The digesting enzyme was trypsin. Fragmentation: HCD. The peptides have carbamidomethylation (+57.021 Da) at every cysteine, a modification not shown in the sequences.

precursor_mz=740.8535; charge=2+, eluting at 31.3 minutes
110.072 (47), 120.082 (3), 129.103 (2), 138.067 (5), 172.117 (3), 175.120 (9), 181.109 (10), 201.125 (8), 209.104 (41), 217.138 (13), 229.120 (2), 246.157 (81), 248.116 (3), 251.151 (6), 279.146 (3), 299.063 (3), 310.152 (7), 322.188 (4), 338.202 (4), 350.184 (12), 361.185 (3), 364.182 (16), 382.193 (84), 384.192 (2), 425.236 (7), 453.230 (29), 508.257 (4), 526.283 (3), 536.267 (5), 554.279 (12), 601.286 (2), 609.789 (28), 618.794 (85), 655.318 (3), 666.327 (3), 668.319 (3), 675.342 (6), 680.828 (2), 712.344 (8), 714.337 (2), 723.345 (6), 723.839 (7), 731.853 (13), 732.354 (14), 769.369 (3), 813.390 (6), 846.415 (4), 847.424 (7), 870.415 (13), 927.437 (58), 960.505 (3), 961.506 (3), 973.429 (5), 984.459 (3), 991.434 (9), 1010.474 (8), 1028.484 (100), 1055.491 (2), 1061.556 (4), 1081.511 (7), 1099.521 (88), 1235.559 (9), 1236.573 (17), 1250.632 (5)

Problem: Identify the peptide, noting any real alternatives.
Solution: {"MLHATGGTGFFDAR": 0.99}

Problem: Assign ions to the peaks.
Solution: 175.120 y1 | 246.157 y2 | 361.185 y3 | 508.257 y4 | 655.318 y5 | 712.344 y6 | 813.390 y7 | 870.415 y8 | 927.437 y9 | 1028.484 y10 | 1099.521 y11 | 1236.573 y12 | 618.794 y12++ | 675.342 y13++ | 382.193 b3 | 453.230 b4 | 554.279 b5 | 668.319 b7 | 769.369 b8 | 1235.559 b12 | 1010.474 y10-H2O | 1081.511 y11-H2O | 609.789 y12-H2O++ | 666.327 y13-H2O++ | 364.182 b3-H2O | 536.267 b5-H2O | 217.138 a2 | 425.236 a4 | 526.283 a5 | 731.853 precursor-H2O++ | 181.109 internal-HA-CO | 209.104 internal-HA | 251.151 internal-LH | 310.152 internal-HAT | 322.188 internal-LHA | 110.072 imm(H) | 120.082 imm(F) | 732.354 precursor-H2O++ isotope

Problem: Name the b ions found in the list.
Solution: b3, b4, b5, b7, b8 and b12.

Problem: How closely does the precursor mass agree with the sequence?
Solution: Calculated m/z: 740.8537; error: -0.3 ppm.